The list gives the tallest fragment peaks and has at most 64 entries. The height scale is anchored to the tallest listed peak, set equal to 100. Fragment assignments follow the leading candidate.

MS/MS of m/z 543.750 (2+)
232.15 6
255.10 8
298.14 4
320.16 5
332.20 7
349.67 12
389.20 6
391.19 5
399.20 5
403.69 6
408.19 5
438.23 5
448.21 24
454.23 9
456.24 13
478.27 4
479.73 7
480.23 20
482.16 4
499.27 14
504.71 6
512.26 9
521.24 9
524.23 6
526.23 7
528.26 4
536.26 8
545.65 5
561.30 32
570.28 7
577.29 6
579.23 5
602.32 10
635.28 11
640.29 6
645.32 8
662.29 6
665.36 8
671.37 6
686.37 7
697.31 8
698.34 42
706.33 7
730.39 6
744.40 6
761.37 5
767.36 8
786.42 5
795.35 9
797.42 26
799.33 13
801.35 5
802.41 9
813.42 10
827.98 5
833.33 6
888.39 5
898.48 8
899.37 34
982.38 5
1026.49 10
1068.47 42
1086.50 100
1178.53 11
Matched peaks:
m/z 448.21: y4
m/z 561.30: y5
m/z 698.34: y6
m/z 797.42: y7
m/z 1086.50: precursor
Leading candidate: EC(+57.02)VHIDTGR
Match probability: 0.95
Molecular formula: C43H71N15O16S | Cleavages seen: 4 of 8 | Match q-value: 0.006 | Protein: Protein kinase domain-containing protein (PDIGIT_LOCUS12050, A0A9W4XNX8) | Residues: 39-47 | Taxon: Periconia digitata

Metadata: Organism(s): Periconia digitata. The sample: strain: Y3 (CNCM I-4278); material: mycelium. The enzyme used for digestion was trypsin. Which instrument? timsTOF Pro.